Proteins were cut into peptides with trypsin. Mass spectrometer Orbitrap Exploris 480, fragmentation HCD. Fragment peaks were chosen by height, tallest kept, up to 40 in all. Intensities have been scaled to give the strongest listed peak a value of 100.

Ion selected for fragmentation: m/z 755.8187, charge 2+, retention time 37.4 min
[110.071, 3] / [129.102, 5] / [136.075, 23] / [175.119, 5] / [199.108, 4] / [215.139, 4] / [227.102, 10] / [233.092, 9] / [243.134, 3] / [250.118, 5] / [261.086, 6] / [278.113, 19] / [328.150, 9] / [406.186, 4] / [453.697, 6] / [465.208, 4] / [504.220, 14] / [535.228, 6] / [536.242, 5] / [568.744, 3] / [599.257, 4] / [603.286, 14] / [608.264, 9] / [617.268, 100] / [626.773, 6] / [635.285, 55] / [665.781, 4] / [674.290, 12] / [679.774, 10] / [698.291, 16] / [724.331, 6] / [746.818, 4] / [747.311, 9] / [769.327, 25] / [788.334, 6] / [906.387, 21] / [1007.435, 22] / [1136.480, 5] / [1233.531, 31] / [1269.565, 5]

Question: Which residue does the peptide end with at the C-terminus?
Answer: R (arginine).

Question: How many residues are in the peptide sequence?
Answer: Residues: 12.

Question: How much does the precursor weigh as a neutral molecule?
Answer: 1509.623 Da, from (m/z − 1.00728) × 2.

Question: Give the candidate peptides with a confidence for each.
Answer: YNPETHAYEC[Carbamidomethyl]AR (prob. 0.99)

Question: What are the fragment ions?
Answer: 110.071 imm. H, 136.075 imm. Y, 175.119 y1, 199.108 internal-PE-CO, 227.102 internal-PE, 250.118 a2, 261.086 b2-NH3, 278.113 b2, 328.150 internal-PET, 406.186 y3, 453.697 y7^2, 465.208 internal-PETH, 504.220 y8^2, 535.228 y4, 536.242 internal-PETHA, 568.744 y9^2, 608.264 y10-H2O^2, 617.268 y10^2, 665.781 y11-NH3^2, 674.290 y11^2, 698.291 y5, 746.818 precursor-H2O^2, 747.311 precursor-NH3^2, 769.327 y6, 906.387 y7, 1007.435 y8, 1136.480 y9, 1233.531 y10

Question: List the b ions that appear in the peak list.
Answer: b2.

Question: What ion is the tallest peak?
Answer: That peak, m/z 617.268, is y10^2: the last 10 residues (PETHAYECAR), charge 2+.

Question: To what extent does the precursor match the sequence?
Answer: Taking 755.8226 as the calculated m/z, the error equals -5.2 ppm.

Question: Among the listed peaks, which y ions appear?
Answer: y1, y3, y4, y5, y6, y7, y8, y9, y10 and y11.